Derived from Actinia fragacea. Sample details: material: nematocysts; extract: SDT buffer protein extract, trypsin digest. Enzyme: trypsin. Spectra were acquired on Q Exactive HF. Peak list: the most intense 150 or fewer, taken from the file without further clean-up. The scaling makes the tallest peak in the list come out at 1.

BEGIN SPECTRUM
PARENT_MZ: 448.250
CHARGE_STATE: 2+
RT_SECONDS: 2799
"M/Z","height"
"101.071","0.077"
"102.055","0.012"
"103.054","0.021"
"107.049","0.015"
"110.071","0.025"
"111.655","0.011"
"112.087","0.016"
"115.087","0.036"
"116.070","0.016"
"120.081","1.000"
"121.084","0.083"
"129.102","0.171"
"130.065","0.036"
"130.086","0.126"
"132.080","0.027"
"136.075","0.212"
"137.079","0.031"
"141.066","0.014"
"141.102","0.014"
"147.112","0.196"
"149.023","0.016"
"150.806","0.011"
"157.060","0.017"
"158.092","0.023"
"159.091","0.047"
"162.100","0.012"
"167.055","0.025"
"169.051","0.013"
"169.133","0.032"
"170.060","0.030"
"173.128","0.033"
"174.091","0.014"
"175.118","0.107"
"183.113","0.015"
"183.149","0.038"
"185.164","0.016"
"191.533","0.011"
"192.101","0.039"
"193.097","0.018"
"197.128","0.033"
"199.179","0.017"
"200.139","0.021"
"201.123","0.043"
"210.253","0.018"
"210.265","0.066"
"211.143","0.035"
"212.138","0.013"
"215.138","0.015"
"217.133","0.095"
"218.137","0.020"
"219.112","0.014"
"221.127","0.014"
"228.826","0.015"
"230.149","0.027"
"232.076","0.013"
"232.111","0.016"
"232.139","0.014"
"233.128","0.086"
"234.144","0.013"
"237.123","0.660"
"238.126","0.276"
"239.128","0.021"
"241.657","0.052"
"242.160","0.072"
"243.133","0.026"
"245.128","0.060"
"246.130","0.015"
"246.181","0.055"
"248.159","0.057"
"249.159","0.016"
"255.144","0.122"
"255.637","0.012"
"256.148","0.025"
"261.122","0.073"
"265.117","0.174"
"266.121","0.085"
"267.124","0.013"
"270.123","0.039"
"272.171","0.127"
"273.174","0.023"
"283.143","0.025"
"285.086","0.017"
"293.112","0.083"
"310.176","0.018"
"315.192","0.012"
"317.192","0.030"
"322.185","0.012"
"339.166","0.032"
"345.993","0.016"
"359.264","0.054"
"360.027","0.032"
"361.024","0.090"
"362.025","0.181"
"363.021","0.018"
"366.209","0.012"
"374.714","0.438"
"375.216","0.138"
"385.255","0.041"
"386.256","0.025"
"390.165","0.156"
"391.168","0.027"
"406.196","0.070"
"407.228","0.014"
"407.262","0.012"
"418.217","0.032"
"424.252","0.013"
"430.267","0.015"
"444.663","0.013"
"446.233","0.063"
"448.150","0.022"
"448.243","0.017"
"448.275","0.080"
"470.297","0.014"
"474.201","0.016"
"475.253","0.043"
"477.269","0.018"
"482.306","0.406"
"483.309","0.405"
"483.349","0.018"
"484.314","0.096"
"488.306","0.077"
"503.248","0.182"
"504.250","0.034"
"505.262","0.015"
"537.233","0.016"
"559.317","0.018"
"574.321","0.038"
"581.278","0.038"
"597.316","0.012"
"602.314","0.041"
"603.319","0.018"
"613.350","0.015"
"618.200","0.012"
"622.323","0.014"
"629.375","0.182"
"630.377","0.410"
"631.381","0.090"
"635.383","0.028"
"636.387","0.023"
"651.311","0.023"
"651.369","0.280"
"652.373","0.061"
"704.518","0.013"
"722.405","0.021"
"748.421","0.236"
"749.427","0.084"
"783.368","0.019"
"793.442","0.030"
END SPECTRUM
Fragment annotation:
- 147.11: y1
- 246.18: y2
- 359.26: y3
- 488.31: y4
- 651.37: y5
- 748.42: y6
- 374.71: y6^2
- 245.13: b2
- 537.23: b4
- 129.10: y1-H2O
- 130.09: y1-NH3
- 470.30: y4-H2O
- 217.13: a2
- 390.17: int PYE
- 406.20: int YEL
- 503.25: int PYEL
- 505.26: int YELV
- 602.31: int PYELV
- 102.06: imm. E
- 120.08: imm. F
- 136.08: imm. Y
- 121.08: imm. F iso1
- 137.08: imm. Y iso1
- 218.14: a2 iso1
- 246.13: b2 iso1
- 375.22: y6^2 iso1
- 391.17: int PYE iso1
- 504.25: int PYEL iso1
- 603.32: int PYELV iso1
- 652.37: y5 iso1
- 749.43: y6 iso1
Proposed sequence: FPYELVK [99%]
Bond coverage: 6 of 6; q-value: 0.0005; Observed mass: 894.485 Da; Order not fixed by the main ion series: none
Probable co-eluting peptide: TYFPLPR (2+), giving y1 175.12, b2 265.12, y2 272.17, y3 385.26, y4 482.31, b5 622.32, y5 629.38